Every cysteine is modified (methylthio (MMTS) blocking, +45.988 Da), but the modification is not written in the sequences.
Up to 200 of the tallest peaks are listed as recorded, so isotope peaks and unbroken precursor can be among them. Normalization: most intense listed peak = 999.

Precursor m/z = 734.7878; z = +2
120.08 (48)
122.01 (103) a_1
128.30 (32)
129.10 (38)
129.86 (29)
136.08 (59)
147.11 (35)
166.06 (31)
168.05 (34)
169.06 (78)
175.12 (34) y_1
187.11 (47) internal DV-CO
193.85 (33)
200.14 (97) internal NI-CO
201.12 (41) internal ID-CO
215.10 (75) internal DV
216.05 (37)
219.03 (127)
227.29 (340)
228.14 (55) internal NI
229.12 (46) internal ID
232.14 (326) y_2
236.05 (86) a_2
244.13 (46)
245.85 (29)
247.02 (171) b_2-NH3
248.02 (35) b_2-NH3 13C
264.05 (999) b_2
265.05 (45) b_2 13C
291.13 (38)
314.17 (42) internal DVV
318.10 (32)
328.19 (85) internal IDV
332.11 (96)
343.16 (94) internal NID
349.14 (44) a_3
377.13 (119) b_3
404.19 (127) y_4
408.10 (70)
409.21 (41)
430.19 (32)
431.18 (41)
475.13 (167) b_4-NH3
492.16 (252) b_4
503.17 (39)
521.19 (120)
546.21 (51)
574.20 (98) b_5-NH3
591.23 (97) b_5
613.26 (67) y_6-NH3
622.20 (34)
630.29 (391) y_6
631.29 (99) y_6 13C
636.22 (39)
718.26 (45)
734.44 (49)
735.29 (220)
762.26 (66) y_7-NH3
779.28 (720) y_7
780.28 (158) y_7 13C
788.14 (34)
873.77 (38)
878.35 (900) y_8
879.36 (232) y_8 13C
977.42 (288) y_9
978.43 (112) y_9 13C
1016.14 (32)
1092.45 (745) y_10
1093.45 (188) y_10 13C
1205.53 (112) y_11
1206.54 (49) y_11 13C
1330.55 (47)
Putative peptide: CNIDVVCPEGDGR, secure
Mods: only the fixed ones; Explained intensity: 78%; Cleavages seen: 9 of 12; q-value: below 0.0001; Protein match: Protease 1 (P15636); Species: Achromobacter lyticus; Peptide ends: one end was not made by the enzyme

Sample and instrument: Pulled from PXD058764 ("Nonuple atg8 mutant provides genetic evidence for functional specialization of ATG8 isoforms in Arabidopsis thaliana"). Sample: Arabidopsis thaliana. The sample: strain: Col-0; material: seedlings, 7-day-old; extract: streptavidin pull-down of biotinylated proteins, on-bead trypsin digest. The peptides result from digestion with trypsin. Instrument: Orbitrap Exploris 480; fragmentation: HCD.